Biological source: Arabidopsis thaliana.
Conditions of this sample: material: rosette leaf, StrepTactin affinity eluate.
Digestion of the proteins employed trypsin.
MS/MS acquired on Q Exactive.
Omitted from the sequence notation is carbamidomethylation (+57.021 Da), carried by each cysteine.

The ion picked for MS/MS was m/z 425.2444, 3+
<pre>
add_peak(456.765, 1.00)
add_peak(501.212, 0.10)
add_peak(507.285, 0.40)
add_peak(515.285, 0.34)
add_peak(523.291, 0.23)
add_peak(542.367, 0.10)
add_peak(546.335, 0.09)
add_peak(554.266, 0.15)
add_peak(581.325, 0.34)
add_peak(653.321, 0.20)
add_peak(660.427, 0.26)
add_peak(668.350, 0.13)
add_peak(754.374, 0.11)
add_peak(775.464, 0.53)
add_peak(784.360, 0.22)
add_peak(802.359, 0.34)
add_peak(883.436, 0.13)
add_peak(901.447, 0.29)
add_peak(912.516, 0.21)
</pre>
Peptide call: IFTHN[Deamidated]STIVIK 99%
Modified residues: deamidation on N5; Chemical formula: C59H96N14O17; Matched intensity: 59%; Observed mass: 1272.711 Da; Order taken from the database: I1-F2, S6-T7, I8-K11
Peak assignments: 660.427 y(6), 775.464 y(7), 912.516 y(8), 456.765 y(8)(2+), 507.285 y(9)(2+), 802.359 b(7), 784.360 b(7)-18, 501.212 internal FTHN[Deamidated]